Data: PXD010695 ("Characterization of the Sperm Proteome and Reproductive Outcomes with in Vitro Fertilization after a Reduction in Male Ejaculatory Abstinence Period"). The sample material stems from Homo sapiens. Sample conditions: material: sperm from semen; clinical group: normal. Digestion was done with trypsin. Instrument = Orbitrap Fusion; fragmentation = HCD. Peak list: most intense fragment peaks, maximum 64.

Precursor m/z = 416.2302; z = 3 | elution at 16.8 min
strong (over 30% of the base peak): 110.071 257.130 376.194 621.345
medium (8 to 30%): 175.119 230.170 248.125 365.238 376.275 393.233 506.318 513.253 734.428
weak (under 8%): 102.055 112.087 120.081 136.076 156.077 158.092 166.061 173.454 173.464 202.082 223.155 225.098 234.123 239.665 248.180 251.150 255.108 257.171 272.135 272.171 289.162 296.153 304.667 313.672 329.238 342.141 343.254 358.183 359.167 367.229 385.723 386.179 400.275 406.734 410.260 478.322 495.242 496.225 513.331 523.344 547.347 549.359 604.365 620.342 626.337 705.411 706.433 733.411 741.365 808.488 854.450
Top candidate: (tmt)-YIDLHSNR
Probability correct: 99%
Mods: a TMT 6/10/11-plex tag on the N-terminus
Chemical formula: C52[13C]4H88N15[15N]O16
Theoretical neutral mass: 1245.6669 Da
Intensity explained: 81%
Backbone bonds with an ion: 7 of 7
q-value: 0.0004
From protein: Leucine-rich repeat and coiled-coil domain-containing protein 1 (LRRCC1, Q9C099)
Species: Homo sapiens
Order taken from the database: none
Interpreted peaks:
* 110.071 = imm H
* 112.087 = imm R-NH3
* 136.076 = imm Y
* 158.092 = y1-NH3
* 175.119 = y1
* 202.082 = int(SN)
* 223.155 = int(LH-CO)
* 225.098 = int(HS)
* 230.170 = tag ion
* 248.125 = y4-H2O 2+
* 251.150 = int(LH)
* 257.130 = y4 2+
* 272.135 = y2-NH3
* 289.162 = y2
* 304.667 = y5-H2O 2+
* 313.672 = y5 2+
* 358.183 = y3-H2O
* 359.167 = y3-NH3
* 365.238 = a1
* 376.194 = y3
* 393.233 = b1
* 478.322 = a2
* 495.242 = y4-H2O
* 496.225 = y4-NH3
* 506.318 = b2
* 513.253 = y4
* 621.345 = b3
* 626.337 = y5
* 706.433 = a4
* 734.428 = b4
* 741.365 = y6
* 854.450 = y7